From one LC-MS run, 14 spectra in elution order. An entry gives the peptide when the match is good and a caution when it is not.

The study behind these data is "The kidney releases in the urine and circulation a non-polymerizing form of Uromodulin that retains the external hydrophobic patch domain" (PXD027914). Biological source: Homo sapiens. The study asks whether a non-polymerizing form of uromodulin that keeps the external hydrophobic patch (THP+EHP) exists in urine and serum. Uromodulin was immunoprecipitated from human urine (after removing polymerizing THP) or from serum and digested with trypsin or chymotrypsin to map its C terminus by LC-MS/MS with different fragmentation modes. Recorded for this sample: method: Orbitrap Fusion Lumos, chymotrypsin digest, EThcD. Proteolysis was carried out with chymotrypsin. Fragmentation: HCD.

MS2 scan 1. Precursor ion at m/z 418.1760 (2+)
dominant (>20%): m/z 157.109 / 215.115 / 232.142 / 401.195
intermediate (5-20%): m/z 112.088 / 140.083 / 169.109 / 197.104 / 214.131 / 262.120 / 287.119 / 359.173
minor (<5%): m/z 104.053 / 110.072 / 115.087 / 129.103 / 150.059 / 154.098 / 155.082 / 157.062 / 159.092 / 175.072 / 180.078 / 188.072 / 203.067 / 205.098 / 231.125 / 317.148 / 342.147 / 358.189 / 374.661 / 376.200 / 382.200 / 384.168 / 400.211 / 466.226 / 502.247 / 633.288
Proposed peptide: SDMSKHM, very likely, 85%
PTMs: none | Calculated monoisotopic mass: 834.3364 Da | Matched intensity: 7% | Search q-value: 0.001 | Neutral mass: 834.337 Da
Peak labels: 104.053 [Imm-M]; 110.072 [Imm-H]; 150.059 [y1]; 175.072 [a2]; 203.067 [b2]; 287.119 [y2]; 317.148 [y5++]; 374.661 [y6++]; 502.247 [y4]; 633.288 [y5]

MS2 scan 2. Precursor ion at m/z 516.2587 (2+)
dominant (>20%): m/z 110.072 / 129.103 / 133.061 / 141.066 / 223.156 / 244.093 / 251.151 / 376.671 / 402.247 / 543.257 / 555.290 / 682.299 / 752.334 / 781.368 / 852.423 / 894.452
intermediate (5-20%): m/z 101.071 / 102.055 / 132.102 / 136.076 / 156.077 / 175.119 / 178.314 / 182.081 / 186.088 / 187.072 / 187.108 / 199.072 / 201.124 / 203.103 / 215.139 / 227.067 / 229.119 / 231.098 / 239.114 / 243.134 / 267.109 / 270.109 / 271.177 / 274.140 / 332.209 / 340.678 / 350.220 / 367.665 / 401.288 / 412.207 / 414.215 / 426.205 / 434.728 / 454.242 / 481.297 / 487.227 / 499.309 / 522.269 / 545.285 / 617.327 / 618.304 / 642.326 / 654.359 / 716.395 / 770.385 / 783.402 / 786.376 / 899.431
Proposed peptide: HLVC(cam)PSRY, near certain, 99%
PTMs: carbamidomethylation on C4 | Calculated monoisotopic mass: 1030.5018 Da | Matched intensity: 34% | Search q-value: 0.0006 | Neutral mass: 1030.503 Da
Peak labels: 110.072 [Imm-H]; 136.076 [Imm-Y]; 182.081 [y1]; 223.156 [a2]; 251.151 [b2]; 332.209 [b3-H2O]; 350.220 [b3]; 522.269 [y4]; 682.299 [y5]; 781.368 [y6]; 894.452 [y7]

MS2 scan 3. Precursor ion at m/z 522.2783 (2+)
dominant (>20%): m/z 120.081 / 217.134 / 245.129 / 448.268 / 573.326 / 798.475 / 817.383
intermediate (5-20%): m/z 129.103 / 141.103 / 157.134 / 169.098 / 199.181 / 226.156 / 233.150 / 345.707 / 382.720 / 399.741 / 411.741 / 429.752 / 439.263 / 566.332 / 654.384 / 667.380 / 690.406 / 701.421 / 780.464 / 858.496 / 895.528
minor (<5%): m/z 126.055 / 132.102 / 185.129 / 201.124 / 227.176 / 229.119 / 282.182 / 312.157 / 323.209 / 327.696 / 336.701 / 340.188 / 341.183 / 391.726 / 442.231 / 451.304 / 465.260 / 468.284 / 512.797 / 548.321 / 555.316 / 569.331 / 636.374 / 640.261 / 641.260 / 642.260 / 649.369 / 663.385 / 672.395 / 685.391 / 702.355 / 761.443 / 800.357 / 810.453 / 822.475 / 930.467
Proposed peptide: no reliable match
Neutral mass: 1042.542 Da

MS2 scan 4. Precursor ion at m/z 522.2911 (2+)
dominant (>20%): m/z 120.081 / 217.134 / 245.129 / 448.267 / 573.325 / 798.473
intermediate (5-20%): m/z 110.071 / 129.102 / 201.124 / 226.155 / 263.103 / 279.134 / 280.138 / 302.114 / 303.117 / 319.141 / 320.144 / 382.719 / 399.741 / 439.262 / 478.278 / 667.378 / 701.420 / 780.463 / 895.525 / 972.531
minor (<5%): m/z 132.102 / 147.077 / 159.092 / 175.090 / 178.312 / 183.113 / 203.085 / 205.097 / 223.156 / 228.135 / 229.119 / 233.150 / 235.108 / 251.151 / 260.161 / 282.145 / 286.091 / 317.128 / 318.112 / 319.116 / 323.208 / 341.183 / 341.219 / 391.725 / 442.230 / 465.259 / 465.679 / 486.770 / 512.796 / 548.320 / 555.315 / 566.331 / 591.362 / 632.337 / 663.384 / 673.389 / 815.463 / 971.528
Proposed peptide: EVAAADVKQL, toss-up, 40%
Neutral mass: 1042.568 Da
Peak labels: 132.102 [y1]; 201.124 [a2]; 229.119 [b2]; 260.161 [y2]; 282.145 [b3-H2O]; 442.230 [b5]; 673.389 [y6]; 815.463 [y8]

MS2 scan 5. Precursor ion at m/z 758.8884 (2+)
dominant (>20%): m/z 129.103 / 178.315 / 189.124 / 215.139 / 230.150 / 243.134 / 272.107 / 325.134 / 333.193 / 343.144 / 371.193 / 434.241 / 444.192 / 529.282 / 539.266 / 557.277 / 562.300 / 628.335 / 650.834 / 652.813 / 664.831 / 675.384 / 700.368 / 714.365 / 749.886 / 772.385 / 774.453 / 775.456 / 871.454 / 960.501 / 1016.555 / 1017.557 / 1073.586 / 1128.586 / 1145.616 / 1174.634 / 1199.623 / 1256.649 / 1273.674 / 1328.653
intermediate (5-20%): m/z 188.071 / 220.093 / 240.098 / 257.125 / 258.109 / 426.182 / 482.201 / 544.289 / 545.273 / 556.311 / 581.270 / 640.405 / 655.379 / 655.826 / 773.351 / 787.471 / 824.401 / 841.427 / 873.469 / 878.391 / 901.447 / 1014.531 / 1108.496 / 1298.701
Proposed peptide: LEQQN(deam)QVLETKW, long shot, 30%; or LEQQNQVLETKW selected as M+1, long shot, 10%; or LEQQ(deam)NQVLETKW, long shot, 10%; or LEQQNQ(deam)VLETKW, long shot, 10%
A deamidated peptide is hard to tell from a heavier isotope of the unmodified one.
Neutral mass: 1515.762 Da
Peak labels (best match): 215.139 [a2]; 243.134 [b2]; 333.193 [y2]; 371.193 [b3]; 434.241 [y3]; 545.273 [y4-H2O]; 749.886 [prec-H2O++]; 1128.586 [y9-H2O]; 1256.649 [y10-H2O]

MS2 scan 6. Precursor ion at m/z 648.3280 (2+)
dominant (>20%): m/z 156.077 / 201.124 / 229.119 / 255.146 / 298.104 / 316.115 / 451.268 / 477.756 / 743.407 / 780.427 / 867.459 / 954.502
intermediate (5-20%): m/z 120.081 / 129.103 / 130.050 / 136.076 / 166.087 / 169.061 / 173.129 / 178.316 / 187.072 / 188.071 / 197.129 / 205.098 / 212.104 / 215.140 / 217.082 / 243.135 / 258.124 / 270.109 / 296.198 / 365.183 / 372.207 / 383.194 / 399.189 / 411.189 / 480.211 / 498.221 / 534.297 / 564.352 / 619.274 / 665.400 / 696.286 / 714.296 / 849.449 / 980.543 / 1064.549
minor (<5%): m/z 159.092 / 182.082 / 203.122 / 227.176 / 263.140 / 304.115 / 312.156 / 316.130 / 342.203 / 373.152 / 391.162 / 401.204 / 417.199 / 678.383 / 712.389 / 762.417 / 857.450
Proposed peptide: EGELSDTIPVVH, near certain, 99%
PTMs: none | Calculated monoisotopic mass: 1294.6405 Da | Matched intensity: 55% | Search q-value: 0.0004 | Neutral mass: 1294.641 Da
Peak labels: 156.077 [y1]; 169.061 [b2-H2O]; 173.129 [internal LS-CO]; 187.072 [b2]; 197.129 [internal PV]; 201.124 [internal LS]; 215.140 [internal TI]; 217.082 [internal DT]; 243.135 [internal EL]; 255.146 [y2]; 296.198 [internal PVV]; 298.104 [b3-H2O]; 304.115 [internal SDT]; 316.115 [b3]; 411.189 [b4-H2O]; 417.199 [internal LSDT]; 451.268 [y4]; 498.221 [b5-H2O]; 564.352 [y5]; 665.400 [y6]; 714.296 [b7-H2O]; 762.417 [y7-H2O]; 780.427 [y7]; 849.449 [y8-H2O]; 867.459 [y8]; 980.543 [y9]

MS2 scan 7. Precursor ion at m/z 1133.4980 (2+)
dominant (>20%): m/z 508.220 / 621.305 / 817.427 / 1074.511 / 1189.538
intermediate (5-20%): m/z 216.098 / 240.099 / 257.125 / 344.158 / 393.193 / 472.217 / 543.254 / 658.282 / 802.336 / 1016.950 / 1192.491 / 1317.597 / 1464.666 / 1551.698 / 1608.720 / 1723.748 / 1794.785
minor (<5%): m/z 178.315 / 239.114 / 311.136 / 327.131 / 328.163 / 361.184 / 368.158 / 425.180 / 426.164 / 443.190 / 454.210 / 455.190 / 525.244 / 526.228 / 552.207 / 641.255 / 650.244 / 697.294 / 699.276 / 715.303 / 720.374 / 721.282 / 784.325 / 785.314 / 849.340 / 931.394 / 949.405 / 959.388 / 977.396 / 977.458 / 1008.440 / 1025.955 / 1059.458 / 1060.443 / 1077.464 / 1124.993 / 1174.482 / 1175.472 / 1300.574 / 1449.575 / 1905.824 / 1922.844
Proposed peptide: SQQQADGSFQDPC(cam)PVLDRSM, near certain, 99%
PTMs: carbamidomethylation on C13 | Calculated monoisotopic mass: 2264.9790 Da | Matched intensity: 91% | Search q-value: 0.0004 | Neutral mass: 2264.981 Da
Peak labels: 216.098 [b2]; 257.125 [internal QQ]; 327.131 [b3-NH3]; 328.163 [internal QQA]; 344.158 [b3]; 393.193 [y3]; 443.190 [internal QQAD]; 454.210 [b4-H2O]; 455.190 [b4-NH3]; 472.217 [b4]; 508.220 [y4]; 525.244 [b5-H2O]; 526.228 [b5-NH3]; 543.254 [b5]; 621.305 [y5]; 641.255 [b6-NH3]; 658.282 [b6]; 697.294 [b7-H2O]; 715.303 [b7]; 720.374 [y6]; 784.325 [b8-H2O]; 785.314 [b8-NH3]; 802.336 [b8]; 817.427 [y7]; 931.394 [b9-H2O]; 949.405 [b9]; 977.458 [y8]; 1016.950 [y18-H2O++]; 1025.955 [y18++]; 1059.458 [b10-H2O]; 1060.443 [b10-NH3]; 1074.511 [y9]; 1077.464 [b10]; 1124.993 [prec-NH3++]; 1174.482 [b11-H2O]; 1175.472 [b11-NH3]; 1189.538 [y10]; 1192.491 [b11]; 1300.574 [y11-NH3]; 1317.597 [y11]; 1449.575 [b13]; 1464.666 [y12]; 1551.698 [y13]; 1608.720 [y14]; 1723.748 [y15]; 1794.785 [y16]; 1905.824 [y17-NH3]; 1922.844 [y17]

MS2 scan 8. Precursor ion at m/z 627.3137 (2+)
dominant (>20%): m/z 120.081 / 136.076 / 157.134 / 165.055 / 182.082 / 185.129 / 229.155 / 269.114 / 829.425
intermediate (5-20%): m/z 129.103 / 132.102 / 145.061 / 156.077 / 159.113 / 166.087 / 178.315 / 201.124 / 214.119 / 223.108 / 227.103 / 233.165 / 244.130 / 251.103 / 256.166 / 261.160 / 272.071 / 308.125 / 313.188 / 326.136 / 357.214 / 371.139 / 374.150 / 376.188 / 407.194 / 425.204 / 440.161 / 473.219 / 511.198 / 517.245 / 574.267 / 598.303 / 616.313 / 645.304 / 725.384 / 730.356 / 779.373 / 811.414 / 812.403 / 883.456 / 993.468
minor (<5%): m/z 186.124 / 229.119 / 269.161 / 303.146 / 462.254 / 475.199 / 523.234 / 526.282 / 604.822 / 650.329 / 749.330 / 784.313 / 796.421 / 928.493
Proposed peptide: ALATC(cam)VNVVGSY, near certain, 99%
PTMs: carbamidomethylation on C5 | Calculated monoisotopic mass: 1252.6122 Da | Matched intensity: 59% | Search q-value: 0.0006 | Neutral mass: 1252.613 Da
Peak labels: 136.076 [Imm-Y]; 145.061 [internal GS]; 157.134 [a2]; 182.082 [y1]; 185.129 [b2]; 186.124 [internal VN-CO]; 214.119 [internal VN]; 244.130 [internal VGS]; 251.103 [y2-H2O]; 256.166 [b3]; 269.114 [y2]; 308.125 [y3-H2O]; 313.188 [internal VNV]; 326.136 [y3]; 357.214 [b4]; 374.150 [internal C(cam)VN]; 407.194 [y4-H2O]; 425.204 [y4]; 473.219 [internal C(cam)VNV]; 475.199 [internal TC(cam)VN]; 517.245 [b5]; 598.303 [b6-H2O]; 616.313 [b6]; 730.356 [b7]; 811.414 [b8-H2O]; 812.403 [b8-NH3]; 829.425 [b8]; 928.493 [b9]

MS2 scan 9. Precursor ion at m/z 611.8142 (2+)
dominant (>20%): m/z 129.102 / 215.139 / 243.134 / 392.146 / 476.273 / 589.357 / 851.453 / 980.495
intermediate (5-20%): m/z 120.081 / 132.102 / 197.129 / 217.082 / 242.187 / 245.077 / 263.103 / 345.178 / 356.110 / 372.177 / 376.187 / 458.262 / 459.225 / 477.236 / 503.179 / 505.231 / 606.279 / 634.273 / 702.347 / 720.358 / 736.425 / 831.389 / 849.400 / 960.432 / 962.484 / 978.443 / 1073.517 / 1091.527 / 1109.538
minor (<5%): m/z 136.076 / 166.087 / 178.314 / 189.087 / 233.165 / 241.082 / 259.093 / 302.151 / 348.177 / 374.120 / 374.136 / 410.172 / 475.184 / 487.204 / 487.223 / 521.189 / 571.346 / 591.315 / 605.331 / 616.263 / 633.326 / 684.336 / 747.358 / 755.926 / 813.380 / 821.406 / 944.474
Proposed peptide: LEEDFIKSEL, near certain, 99%
PTMs: none | Calculated monoisotopic mass: 1221.6129 Da | Matched intensity: 79% | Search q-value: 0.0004 | Neutral mass: 1221.614 Da
Peak labels: 120.081 [Imm-F]; 132.102 [y1]; 189.087 [internal SE-CO]; 215.139 [a2]; 217.082 [internal SE]; 241.082 [internal EE-H2O]; 242.187 [internal IK]; 243.134 [b2]; 245.077 [internal ED]; 259.093 [internal EE]; 263.103 [internal DF]; 345.178 [internal KSE]; 348.177 [y3]; 356.110 [internal EED-H2O]; 372.177 [b3]; 374.120 [internal EED]; 374.136 [internal EDF-H2O]; 376.187 [internal DFI]; 392.146 [internal EDF]; 458.262 [y4-H2O]; 476.273 [y4]; 487.204 [b4]; 505.231 [internal EDFI]; 521.189 [internal EEDF]; 571.346 [y5-H2O]; 589.357 [y5]; 606.279 [a5]; 616.263 [b5-H2O]; 634.273 [b5]; 736.425 [y6]; 747.358 [b6]; 851.453 [y7]; 944.474 [b8-H2O]; 962.484 [b8]; 980.495 [y8]; 1073.517 [b9-H2O]; 1091.527 [b9]; 1109.538 [y9]

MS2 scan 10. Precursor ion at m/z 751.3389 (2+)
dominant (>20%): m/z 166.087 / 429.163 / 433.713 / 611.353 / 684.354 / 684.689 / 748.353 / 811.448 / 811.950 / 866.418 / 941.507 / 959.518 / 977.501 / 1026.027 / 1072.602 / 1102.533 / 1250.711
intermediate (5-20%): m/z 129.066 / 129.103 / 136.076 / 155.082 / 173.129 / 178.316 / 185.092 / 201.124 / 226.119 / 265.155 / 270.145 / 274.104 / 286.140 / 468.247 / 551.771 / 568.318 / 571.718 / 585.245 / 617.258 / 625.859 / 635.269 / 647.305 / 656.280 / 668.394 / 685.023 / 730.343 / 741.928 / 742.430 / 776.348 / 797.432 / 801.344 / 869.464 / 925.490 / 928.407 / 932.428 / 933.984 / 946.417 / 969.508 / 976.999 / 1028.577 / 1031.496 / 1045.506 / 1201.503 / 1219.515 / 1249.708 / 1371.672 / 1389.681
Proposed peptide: SGEPTYLGN(deam)ETSVF, very likely, 85%
PTMs: deamidation on N9 | Calculated monoisotopic mass: 1500.6620 Da | Matched intensity: 14% | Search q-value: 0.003 | Neutral mass: 1500.663 Da
Peak labels: 136.076 [Imm-Y]; 166.087 [y1]; 265.155 [y2]; 274.104 [b3]; 617.258 [b6-H2O]; 635.269 [b6]; 730.343 [b7-H2O]; 748.353 [b7]; 1219.515 [b12-H2O]

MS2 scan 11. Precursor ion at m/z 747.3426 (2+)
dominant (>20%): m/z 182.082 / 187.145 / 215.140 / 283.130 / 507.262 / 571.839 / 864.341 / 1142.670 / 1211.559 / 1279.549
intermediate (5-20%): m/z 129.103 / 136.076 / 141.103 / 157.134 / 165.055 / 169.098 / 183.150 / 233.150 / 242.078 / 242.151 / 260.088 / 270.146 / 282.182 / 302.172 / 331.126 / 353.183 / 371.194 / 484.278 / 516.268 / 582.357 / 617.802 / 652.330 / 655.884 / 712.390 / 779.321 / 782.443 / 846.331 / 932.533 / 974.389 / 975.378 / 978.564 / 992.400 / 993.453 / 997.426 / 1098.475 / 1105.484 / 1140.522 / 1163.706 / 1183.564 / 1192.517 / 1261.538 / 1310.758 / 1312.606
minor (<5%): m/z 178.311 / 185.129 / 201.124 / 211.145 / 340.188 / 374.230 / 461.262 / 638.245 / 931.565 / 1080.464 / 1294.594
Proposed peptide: TISSLQPEDFATY + a sodium ion in place of a proton (+21.982 Da) (site open), very likely, 90%
Neutral mass: 1492.671 Da
Peak labels: 136.076 [Imm-Y]; 182.082 [y1]; 187.145 [a2]; 201.124 [internal IS]; 215.140 [b2]; 242.151 [internal LQ]; 283.130 [y2]; 302.172 [b3]; 371.194 [b4-H2O]; 484.278 [b5-H2O]; 638.245 [y5]; 846.331 [y7-H2O]; 864.341 [y7]; 974.389 [y8-H2O]; 975.378 [y8-NH3]; 992.400 [y8]; 993.453 [b9]; 1105.484 [y9]; 1140.522 [b10]; 1183.564 [a11]; 1192.517 [y10]; 1211.559 [b11]; 1261.538 [y11-H2O]; 1279.549 [y11]; 1294.594 [b12-H2O]; 1312.606 [b12]

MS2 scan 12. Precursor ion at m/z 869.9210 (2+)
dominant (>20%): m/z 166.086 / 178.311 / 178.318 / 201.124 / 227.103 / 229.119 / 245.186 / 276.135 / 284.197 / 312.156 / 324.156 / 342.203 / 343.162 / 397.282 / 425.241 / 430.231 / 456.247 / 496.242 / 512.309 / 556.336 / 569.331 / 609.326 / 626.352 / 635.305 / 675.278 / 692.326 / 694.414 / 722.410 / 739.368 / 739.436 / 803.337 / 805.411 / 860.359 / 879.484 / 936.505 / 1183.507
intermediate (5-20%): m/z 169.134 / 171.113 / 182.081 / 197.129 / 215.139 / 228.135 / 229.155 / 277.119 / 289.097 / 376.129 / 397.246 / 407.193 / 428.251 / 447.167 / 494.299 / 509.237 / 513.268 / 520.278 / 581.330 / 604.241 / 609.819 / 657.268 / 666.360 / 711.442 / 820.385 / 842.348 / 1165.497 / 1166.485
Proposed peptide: N(deam)LSC(cam)QAQGPPEPVDLL, very likely, 85%
PTMs: deamidation on N1 and carbamidomethylation on C4 | Calculated monoisotopic mass: 1737.8244 Da | Matched intensity: 44% | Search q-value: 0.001 | Neutral mass: 1737.827 Da
Peak labels: 201.124 [a2]; 229.119 [b2]; 245.186 [y2]; 312.156 [internal PVD]; 324.156 [internal PPE]; 342.203 [y3-H2O]; 376.129 [internal SC(cam)Q]; 425.241 [internal PVDL]; 447.167 [internal SC(cam)QA]; 520.278 [internal PPEPV]; 556.336 [y5]; 604.241 [b5]; 635.305 [internal PPEPVD]; 657.268 [b6-H2O]; 675.278 [b6]; 803.337 [b7]; 842.348 [b8-H2O]; 860.359 [b8]; 879.484 [y8]; 936.505 [y9]; 1165.497 [b11-H2O]; 1166.485 [b11-NH3]; 1183.507 [b11]

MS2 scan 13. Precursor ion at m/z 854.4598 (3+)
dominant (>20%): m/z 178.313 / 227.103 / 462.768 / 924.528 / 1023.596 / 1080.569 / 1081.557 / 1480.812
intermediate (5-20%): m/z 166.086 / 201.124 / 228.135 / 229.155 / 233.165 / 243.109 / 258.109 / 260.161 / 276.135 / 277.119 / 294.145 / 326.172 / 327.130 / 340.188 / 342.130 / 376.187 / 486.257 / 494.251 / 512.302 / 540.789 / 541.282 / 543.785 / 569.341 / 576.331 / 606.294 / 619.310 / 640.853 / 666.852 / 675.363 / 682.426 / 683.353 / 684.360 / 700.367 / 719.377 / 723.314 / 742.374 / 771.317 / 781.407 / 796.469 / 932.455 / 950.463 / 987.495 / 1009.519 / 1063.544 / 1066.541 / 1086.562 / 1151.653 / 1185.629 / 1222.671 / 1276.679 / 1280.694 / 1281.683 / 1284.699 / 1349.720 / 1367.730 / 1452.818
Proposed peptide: RGIEILNQVQESLPELSN(deam)HASIL, likely, 80%
Neutral mass: 2560.358 Da
Peak labels: 201.124 [internal SL]; 227.103 [internal PE]; 228.135 [internal LN]; 243.109 [internal NQ]; 258.109 [internal QE]; 340.188 [internal LPE]; 462.768 [b8++]; 512.302 [b9++]; 541.282 [y10++]; 569.341 [b5]; 576.331 [b10++]; 640.853 [b11++]; 675.363 [b12-H2O++]; 682.426 [b6]; 742.374 [y7]; 796.469 [b7]; 924.528 [b8]; 1023.596 [b9]; 1063.544 [y10-H2O]; 1081.557 [y10]; 1151.653 [b10]; 1280.694 [b11]; 1349.720 [b12-H2O]; 1367.730 [b12]; 1452.818 [a13]; 1480.812 [b13]

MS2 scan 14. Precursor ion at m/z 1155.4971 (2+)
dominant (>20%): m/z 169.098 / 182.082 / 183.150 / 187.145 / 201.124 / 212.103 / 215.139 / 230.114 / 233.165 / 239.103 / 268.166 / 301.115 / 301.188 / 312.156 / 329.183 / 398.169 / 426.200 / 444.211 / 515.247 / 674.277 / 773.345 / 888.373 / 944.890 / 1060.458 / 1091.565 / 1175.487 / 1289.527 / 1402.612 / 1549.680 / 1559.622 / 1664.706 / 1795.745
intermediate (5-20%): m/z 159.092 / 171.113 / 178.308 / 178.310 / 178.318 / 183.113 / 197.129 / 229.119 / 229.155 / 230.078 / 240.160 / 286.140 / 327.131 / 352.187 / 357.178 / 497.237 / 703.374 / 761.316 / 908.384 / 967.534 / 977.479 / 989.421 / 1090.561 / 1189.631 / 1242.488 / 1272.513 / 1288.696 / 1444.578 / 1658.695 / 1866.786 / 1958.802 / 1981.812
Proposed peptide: ASAVDAMDFINDATDVNDALGY plus a sodium ion in place of a proton (+21.982 Da), site not determined, very likely, 90%
Neutral mass: 2308.980 Da
Peak labels: 171.113 [internal AV]; 182.082 [y1]; 212.103 [b3-H2O]; 230.078 [internal ND]; 230.114 [b3]; 239.103 [y2]; 286.140 [internal AVD]; 301.115 [internal NDA]; 301.188 [a4]; 329.183 [b4]; 352.187 [y3]; 357.178 [internal AVDA]; 426.200 [b5-H2O]; 444.211 [b5]; 497.237 [b6-H2O]; 515.247 [b6]; 674.277 [y6]; 761.316 [b8]; 773.345 [y7]; 888.373 [y8]; 908.384 [b9]; 989.421 [y9]; 1060.458 [y10]; 1175.487 [y11]; 1272.513 [y12-NH3]; 1289.527 [y12]; 1402.612 [y13]; 1549.680 [y14]; 1664.706 [y15]; 1795.745 [y16]; 1866.786 [y17]; 1958.802 [b19]; 1981.812 [y18]